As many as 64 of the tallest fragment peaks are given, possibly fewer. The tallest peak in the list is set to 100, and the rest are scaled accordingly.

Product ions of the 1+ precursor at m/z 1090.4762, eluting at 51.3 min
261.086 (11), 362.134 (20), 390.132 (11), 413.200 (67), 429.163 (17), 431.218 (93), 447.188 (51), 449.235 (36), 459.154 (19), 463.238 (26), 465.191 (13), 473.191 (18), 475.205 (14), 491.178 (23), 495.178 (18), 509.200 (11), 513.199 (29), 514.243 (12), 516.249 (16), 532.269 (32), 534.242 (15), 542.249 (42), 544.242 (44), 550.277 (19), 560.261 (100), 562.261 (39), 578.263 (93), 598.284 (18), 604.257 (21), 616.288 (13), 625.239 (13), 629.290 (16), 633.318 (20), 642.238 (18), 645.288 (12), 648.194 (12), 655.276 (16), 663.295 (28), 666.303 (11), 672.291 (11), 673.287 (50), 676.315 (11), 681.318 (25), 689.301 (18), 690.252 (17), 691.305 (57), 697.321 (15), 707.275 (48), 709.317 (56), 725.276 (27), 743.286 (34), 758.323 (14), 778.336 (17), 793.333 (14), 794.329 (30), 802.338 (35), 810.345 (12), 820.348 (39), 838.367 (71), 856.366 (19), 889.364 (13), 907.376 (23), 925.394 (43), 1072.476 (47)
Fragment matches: 513.199 [y4], 642.238 [y5 +E], 743.286 [y6 +T], 856.366 [y7 +I], 449.235 [b4], 709.317 [b6 +EM], 838.367 [b7 +E], 925.394 [b8 +S], 495.178 [y4-H2O], 725.276 [y6-H2O], 431.218 [b4-H2O], 560.261 [b5-H2O], 691.305 [b6-H2O], 820.348 [b7-H2O], 907.376 [b8-H2O], 681.318 [a6], 1072.476 [precursor-H2O], 261.086 [internal EM], 362.134 [internal TEM], 390.132 [internal EME], 491.178 [internal TEME]
Hits: {"FSITEMESF": "confident"}
Modified residues: none; Monoisotopic mass: 1089.4689 Da; Error: +0.1 ppm; Intensity explained: 44%; Cleavages seen: 7 of 8; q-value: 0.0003; Source protein: Ras-related protein Ral-A (RALA, P11233); Position in protein: 93-101; Species: Homo sapiens

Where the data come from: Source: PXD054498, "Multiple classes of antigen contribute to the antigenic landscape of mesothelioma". Sample: Homo sapiens. The study maps the HLA class I immunopeptidome of mesothelioma to find candidate vaccine antigens such as cancer-testis antigens, endogenous retrovirus peptides and modified peptides. This deposit holds four pleural effusion cell samples, one per patient with epithelioid mesothelioma, each analysed once; there is no control group. Experimental condition: material: pleural effusion cells; clinical group: epithelioid malignant pleural mesothelioma; extract: HLA class I peptides (W6/32 immunoprecipitation). Was there a digestion step? No, the peptides were measured without protease treatment. Recorded on Bruker Daltonics timsTOF series.